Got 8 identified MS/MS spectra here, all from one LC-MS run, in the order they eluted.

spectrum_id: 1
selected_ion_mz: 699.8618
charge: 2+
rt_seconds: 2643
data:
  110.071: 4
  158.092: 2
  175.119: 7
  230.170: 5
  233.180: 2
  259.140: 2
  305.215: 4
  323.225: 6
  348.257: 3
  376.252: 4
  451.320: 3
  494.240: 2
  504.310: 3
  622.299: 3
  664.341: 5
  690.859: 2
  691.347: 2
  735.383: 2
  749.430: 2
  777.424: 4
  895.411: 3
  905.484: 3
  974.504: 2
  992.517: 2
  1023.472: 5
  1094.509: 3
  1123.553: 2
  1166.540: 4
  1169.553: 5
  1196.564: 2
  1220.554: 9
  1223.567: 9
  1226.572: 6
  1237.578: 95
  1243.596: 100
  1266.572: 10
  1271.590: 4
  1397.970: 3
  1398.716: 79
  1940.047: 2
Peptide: [+304.2071]-AQC[+57.0215]IQSMTR, 0.90
Peak annotations: y1-NH3 = 158.09; y1 = 175.12; y2-NH3 = 259.14; tag ion = 305.22; a1 = 348.26; b1 = 376.25; y4 = 494.24; b2 = 504.31; y5 = 622.30; b3 = 664.34; parent-H2O 2+ = 690.86; parent-NH3 2+ = 691.35; y6 = 735.38; a4 = 749.43; b4 = 777.42; y7 = 895.41; b5 = 905.48; b6-H2O = 974.50; b6 = 992.52; y8 = 1023.47; b7 = 1123.55; parent = 1398.72

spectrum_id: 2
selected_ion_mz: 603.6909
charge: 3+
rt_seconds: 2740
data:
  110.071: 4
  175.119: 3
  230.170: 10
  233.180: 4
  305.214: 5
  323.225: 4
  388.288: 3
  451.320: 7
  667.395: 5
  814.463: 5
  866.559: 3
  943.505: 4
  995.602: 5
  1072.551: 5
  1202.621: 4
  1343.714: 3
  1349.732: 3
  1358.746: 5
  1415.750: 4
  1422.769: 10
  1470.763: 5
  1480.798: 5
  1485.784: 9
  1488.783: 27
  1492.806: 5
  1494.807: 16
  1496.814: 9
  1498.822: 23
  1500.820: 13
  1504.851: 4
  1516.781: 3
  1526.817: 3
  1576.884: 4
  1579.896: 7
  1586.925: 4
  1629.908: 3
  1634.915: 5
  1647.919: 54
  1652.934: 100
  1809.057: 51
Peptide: [+304.2071]-K[+304.2071]EEFSEK[+304.2071], 0.90
Peak annotations: tag ion = 305.21; y1 = 451.32; y3 = 667.40; y4 = 814.46; b2 = 866.56; y5 = 943.51; b3 = 995.60; y6 = 1072.55; b6 = 1358.75; parent = 1809.06

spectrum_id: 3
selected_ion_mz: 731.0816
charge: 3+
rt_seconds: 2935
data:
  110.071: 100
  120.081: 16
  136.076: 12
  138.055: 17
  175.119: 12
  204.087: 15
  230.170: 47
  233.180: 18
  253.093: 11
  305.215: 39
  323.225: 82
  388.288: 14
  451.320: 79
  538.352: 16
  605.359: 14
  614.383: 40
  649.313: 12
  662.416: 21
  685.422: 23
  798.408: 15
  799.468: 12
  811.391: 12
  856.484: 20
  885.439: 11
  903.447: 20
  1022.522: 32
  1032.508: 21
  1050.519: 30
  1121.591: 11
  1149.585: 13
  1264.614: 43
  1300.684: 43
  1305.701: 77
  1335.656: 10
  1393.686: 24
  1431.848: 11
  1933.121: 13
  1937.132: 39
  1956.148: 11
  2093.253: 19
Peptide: [+304.2071]-AASAPVK[+304.2071]ES[+79.9663]PNK[+304.2071], 0.90
Peak annotations: tag ion = 305.22; y1 = 451.32; b4 = 605.36; y3 = 662.42; y4-H2O = 811.39; b9-H3PO4 = 1431.85

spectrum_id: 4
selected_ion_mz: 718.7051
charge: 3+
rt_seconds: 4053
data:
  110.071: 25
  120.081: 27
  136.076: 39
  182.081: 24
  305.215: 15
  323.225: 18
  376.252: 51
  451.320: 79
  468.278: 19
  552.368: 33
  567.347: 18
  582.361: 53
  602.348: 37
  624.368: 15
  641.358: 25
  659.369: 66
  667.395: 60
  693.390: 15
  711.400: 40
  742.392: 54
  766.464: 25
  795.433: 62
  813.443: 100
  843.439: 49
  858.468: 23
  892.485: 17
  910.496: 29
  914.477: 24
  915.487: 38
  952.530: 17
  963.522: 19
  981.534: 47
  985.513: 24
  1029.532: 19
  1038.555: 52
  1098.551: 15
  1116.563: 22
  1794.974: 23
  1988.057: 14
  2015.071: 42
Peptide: [+304.2071]-APEGPGPAGMAATC[+57.0215]MK[+304.2071], 0.99
Peak annotations: tag ion = 305.22; b1 = 376.25; y1 = 451.32; y2 = 582.36; b3 = 602.35; b4-H2O = 641.36; b4 = 659.37; y3 = 742.39; b6-H2O = 795.43; b6 = 813.44; y4 = 843.44; b7-H2O = 892.49; b7 = 910.50; y5 = 914.48; b8-H2O = 963.52; b8 = 981.53; y6 = 985.51; b9 = 1038.56; y7-H2O = 1098.55; y7 = 1116.56

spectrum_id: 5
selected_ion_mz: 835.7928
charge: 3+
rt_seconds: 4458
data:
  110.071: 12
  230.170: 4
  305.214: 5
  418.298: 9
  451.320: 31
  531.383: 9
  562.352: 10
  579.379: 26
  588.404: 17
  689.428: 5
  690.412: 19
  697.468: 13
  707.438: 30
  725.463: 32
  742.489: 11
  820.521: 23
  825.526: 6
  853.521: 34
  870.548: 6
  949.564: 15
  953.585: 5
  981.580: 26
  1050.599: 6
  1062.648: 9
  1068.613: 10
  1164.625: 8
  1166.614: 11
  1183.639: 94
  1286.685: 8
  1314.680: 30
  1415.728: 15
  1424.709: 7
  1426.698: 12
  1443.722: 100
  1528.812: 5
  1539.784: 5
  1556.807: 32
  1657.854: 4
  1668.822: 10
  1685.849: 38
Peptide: [+304.2071]-LLGHQQSDMELEIQQK[+304.2071], 0.99
Peak annotations: immonium H = 110.07; tag ion = 305.21; b1 = 418.30; y1 = 451.32; b2 = 531.38; y2-NH3 = 562.35; y2 = 579.38; b3 = 588.40; y3-H2O = 689.43; y3-NH3 = 690.41; a4 = 697.47; y3 = 707.44; b4 = 725.46; y4 = 820.52; a5 = 825.53; b5 = 853.52; y5 = 949.56; a6 = 953.59; b6 = 981.58; b7-H2O = 1050.60; y6 = 1062.65; b7 = 1068.61; b8-NH3 = 1166.61; b8 = 1183.64; a9 = 1286.69; b9 = 1314.68; a10 = 1415.73; b10-NH3 = 1426.70; b10 = 1443.72; a11 = 1528.81; b11-NH3 = 1539.78; b11 = 1556.81; a12 = 1657.85; b12-NH3 = 1668.82; b12 = 1685.85

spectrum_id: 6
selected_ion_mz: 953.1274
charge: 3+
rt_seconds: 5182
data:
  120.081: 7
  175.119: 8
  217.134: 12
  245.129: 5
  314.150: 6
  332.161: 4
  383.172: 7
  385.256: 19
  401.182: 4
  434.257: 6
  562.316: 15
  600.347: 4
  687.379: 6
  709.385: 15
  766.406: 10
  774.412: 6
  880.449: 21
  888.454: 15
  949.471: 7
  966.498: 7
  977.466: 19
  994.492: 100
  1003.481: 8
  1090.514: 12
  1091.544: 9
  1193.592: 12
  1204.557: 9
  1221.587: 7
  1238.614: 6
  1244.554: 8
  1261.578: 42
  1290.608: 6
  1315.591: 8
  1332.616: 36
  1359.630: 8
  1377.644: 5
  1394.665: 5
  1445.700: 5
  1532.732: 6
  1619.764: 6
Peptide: [+304.2071]-EQFGNNPFSSLAGNSDNSSSQPLR, 0.99
Peak annotations: immonium F = 120.08; y1 = 175.12; int. PF-CO = 217.13; int. PF = 245.13; int. PFS-H2O = 314.15; int. PFS = 332.16; y3 = 385.26; b1 = 434.26; b2 = 562.32; y5 = 600.35; y6 = 687.38; b3 = 709.39; b4 = 766.41; y7 = 774.41; b5 = 880.45; y8 = 888.45; a6 = 966.50; b6-NH3 = 977.47; b6 = 994.49; y9 = 1003.48; y10 = 1090.51; b7 = 1091.54; y11 = 1204.56; b8-NH3 = 1221.59; b8 = 1238.61; y12-NH3 = 1244.55; y12 = 1261.58; y13-NH3 = 1315.59; y13 = 1332.62; b10-H2O = 1394.67; y14 = 1445.70; y15 = 1532.73; y16 = 1619.76

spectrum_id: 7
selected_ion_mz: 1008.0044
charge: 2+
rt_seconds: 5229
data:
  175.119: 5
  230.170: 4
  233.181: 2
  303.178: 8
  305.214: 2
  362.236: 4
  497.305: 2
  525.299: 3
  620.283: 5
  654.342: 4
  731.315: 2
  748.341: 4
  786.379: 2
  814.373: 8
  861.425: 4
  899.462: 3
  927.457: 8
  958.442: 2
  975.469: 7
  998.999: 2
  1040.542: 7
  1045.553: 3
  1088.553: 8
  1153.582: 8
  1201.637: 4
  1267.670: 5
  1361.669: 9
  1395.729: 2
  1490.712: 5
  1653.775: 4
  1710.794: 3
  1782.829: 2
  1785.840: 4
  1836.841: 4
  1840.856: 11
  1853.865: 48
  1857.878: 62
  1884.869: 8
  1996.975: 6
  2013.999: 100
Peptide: [+304.2071]-GYEC[+57.0215]ILNIQGMEQR, 0.99
Peak annotations: y1 = 175.12; y2 = 303.18; tag ion = 305.21; b1 = 362.24; a2 = 497.31; b2 = 525.30; y5 = 620.28; b3 = 654.34; y6-NH3 = 731.32; y6 = 748.34; a4 = 786.38; b4 = 814.37; y7 = 861.43; a5 = 899.46; b5 = 927.46; y8-NH3 = 958.44; y8 = 975.47; parent-H2O 2+ = 999.00; b6 = 1040.54; y9 = 1088.55; y10 = 1201.64; b8 = 1267.67; y11 = 1361.67; b9 = 1395.73; y12 = 1490.71; y13 = 1653.78

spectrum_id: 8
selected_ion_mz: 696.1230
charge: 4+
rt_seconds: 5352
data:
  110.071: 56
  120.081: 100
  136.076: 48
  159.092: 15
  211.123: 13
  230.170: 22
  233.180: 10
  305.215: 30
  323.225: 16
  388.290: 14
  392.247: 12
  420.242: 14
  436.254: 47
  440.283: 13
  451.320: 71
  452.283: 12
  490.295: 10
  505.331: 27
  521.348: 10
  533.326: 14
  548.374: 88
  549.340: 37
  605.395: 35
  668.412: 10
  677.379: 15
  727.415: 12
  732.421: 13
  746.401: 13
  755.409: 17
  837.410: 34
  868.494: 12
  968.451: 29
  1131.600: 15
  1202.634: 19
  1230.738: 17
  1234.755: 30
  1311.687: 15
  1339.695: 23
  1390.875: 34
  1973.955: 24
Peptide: [+304.2071]-SLPQTGNEAHLFDSGDIFPK[+304.2071], 0.90
Peak annotations: immonium H = 110.07; immonium F = 120.08; tag ion = 305.22; b1 = 392.25; y1 = 451.32; b2 = 505.33; y2 = 548.37; b8 = 1131.60; b9 = 1202.63; y9-H2O = 1311.69; b10 = 1339.70; b16 = 1973.96

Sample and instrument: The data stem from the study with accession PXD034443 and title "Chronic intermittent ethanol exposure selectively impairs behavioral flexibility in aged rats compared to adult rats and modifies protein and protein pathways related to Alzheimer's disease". Sample origin: Rattus norvegicus. Sample conditions: material: hippocampus; time: young adult (8 weeks old at start); tmt mix: ethanol gavage and water gavage rats; fraction: 2. For digestion, trypsin was used. For these measurements the instrument was Q Exactive HF.